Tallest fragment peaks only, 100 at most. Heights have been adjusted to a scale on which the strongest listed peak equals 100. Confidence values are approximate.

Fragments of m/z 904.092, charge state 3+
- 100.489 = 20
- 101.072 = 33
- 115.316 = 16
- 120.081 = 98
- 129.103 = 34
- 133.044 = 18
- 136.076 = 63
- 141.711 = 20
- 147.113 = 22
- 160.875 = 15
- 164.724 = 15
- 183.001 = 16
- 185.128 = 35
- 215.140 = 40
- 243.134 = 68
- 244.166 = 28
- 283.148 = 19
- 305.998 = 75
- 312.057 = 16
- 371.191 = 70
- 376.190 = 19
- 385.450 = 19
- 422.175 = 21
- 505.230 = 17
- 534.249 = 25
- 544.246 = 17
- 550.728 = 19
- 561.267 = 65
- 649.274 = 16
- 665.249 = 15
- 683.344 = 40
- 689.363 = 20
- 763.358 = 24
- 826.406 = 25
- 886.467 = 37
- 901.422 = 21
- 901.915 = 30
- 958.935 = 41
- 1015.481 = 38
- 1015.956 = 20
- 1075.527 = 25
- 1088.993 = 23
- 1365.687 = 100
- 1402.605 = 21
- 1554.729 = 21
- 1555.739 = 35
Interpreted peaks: 147.11: y1, 561.27: y5, 689.36: y6, 826.41: y7, 1365.69: y13, 683.34: y13^2, 763.36: y14^2, 901.42: y16^2, 958.94: y17^2, 1015.48: y18^2, 1088.99: y19^2, 243.13: b2, 371.19: b3, 534.25: b4, 129.10: y1-H2O, 544.25: y5-NH3, 215.14: a2, 505.23: int. IDFE, 101.07: Q immonium, 120.08: F immonium, 133.04: C(cam) immonium, 136.08: Y immonium
Potential peptides:
  LEQYFIDFEC[+57.0215]PGNTGLHKGENNK, 99%
PTMs: carbamidomethylation on C10
Monoisotopic mass: 2709.2493 Da
Explained intensity: 61%
Cleavages seen: 12 of 22
Protein's organism: Clostridioides difficile

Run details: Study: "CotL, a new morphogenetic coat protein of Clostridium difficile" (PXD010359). Sample species: Clostridioides difficile 630. Recorded for this sample: strain: 630; material: spores; extract: total spore proteins, urea 8 M. Protease for the digest: trypsin. The fragmentation method was HCD, and the measurements were made on Q Exactive HF.